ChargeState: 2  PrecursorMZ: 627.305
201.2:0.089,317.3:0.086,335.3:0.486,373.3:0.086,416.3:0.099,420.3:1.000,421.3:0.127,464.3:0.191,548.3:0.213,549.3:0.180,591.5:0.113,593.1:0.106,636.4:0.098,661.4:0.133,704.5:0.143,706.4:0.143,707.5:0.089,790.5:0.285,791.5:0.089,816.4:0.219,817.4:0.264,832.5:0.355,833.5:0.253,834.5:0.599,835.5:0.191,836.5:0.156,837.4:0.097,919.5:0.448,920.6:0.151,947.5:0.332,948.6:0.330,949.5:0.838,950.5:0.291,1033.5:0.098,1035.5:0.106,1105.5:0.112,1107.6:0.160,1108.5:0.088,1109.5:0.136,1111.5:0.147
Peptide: [iTRAQ8plex]-DQLEEC[Carbamidomethyl]R
Probability: 0.99
Not ruled out: n/a
Chemical formula: C43[13C]7H84N15[15N]O19S
Monoisotopic mass: 1252.6025 Da
Bond coverage: 5 of 6
Observed mass: 1252.595 Da
Order not fixed by the main ion series: C6-R7
Annotated peaks:
201.2:0.089 ?,317.3:0.086 y2-H2O,335.3:0.486 y2,373.3:0.086 ?,416.3:0.099 ?,420.3:1.000 b1,421.3:0.127 b1+i,464.3:0.191 y3,548.3:0.213 b2,549.3:0.180 ?,591.5:0.113 ?,593.1:0.106 ?,636.4:0.098 ?,661.4:0.133 b3,704.5:0.143 ?,706.4:0.143 y5,707.5:0.089 ?,790.5:0.285 b4,791.5:0.089 b4+i,816.4:0.219 y6-H2O,817.4:0.264 y6-NH3,832.5:0.355 ?,833.5:0.253 ?,834.5:0.599 y6,835.5:0.191 y6+i,836.5:0.156 ?,837.4:0.097 ?,919.5:0.448 b5,920.6:0.151 b5+i,947.5:0.332 ?,948.6:0.330 ?,949.5:0.838 ?,950.5:0.291 ?,1033.5:0.098 ?,1035.5:0.106 ?,1105.5:0.112 ?,1107.6:0.160 ?,1108.5:0.088 ?,1109.5:0.136 ?,1111.5:0.147 ?

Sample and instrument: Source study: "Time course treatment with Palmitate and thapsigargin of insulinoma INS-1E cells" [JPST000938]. Source species: Rattus rattus. The sample: material: INS-1E insulinoma cells; strain: INS-1E. The digest was prepared with trypsin. Instrument: LTQ Orbitrap Velos (fragmentation by CID). Fragment masses are of low resolution, good to about 0.5 m/z.